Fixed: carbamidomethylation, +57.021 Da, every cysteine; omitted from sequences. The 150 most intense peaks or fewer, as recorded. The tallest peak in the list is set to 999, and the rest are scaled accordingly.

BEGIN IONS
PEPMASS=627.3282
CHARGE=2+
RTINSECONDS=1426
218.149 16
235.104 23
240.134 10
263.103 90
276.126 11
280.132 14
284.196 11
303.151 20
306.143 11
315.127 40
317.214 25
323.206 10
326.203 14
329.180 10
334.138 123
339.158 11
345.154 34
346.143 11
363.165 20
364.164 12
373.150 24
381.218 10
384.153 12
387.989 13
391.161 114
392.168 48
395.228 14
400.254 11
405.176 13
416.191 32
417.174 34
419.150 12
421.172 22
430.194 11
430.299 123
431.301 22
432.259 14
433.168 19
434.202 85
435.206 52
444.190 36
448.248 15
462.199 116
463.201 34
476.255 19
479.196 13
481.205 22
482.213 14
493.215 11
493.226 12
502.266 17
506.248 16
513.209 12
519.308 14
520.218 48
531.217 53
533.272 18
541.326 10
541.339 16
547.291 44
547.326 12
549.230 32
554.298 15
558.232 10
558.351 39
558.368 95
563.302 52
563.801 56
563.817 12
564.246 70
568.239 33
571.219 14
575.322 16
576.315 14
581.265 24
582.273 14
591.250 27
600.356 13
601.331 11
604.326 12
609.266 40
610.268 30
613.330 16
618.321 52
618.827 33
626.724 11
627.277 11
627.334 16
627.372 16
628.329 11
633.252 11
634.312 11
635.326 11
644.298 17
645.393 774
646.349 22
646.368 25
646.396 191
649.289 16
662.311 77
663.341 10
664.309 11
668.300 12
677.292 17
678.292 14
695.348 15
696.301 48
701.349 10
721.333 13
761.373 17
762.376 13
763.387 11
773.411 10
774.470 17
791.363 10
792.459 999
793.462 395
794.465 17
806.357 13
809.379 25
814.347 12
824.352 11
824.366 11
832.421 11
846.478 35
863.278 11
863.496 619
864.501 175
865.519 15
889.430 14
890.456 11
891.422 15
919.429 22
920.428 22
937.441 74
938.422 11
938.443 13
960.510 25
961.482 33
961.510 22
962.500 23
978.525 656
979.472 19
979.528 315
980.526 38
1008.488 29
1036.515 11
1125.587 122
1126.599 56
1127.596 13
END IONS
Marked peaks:
792.459	y7
645.393	y6
978.525	y9
863.496	y8
793.462	y7 M+1
979.528	y9 M+1
646.396	y6 M+1
864.501	y8 M+1
334.138	AFD internal
430.299	y4
1125.587	y10
462.199	b5
391.161	b4
558.368	y5
263.103	FD internal
434.202	a5
937.441	b9
563.801	y10^2 M+1
1126.599	y10 M+1
435.206	a5 M+1
618.321	prec-H2O^2
563.302	y10^2
696.301	b7
609.266	b6
980.526	y9 M+2
444.190	b5-H2O
846.478	y8-NH3
463.201	b5 M+1
618.827	prec-H2O^2 M+1
610.268	b6 M+1
591.250	b6-H2O
317.214	y3
960.510	y9-H2O
373.150	b4-H2O
431.301	y4 M+1
961.510	y9-H2O M+1
920.428	b9-NH3
919.429	b9-H2O
481.205	FDAF internal
421.172	DAFS internal
363.165	a4
794.465	y7 M+2
218.149	y2
541.339	y5-NH3
554.298	y10-H2O^2
482.213	FDAF internal M+1
432.259	y8^2
405.176	AFDA internal
938.443	b9 M+1
806.357	b8-H2O
1127.596	y10 M+2
668.300	a7
284.196	IVA internal
824.366	b8
1036.515	b10
306.143	AFS internal
323.206	y6^2
329.180	SQI internal
Proposed peptide: GAFDAFSQIVAK 0.99
Mods: none | Monoisotopic mass: 1252.6452 Da | Matched intensity: 78% | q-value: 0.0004 | Measured neutral mass: 1252.642 Da | Residues whose order the peaks leave open: G1-A2, A11-K12

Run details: Organisms in this study: Pichia kudriavzevii and Pichia kluyveri. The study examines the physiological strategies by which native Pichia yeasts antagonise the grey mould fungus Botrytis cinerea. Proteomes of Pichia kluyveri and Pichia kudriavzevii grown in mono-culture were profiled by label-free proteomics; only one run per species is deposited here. The sample: material: cells from culture; treatment: mono-culture. The protease used was trypsin. Instrument used: timsTOF Pro.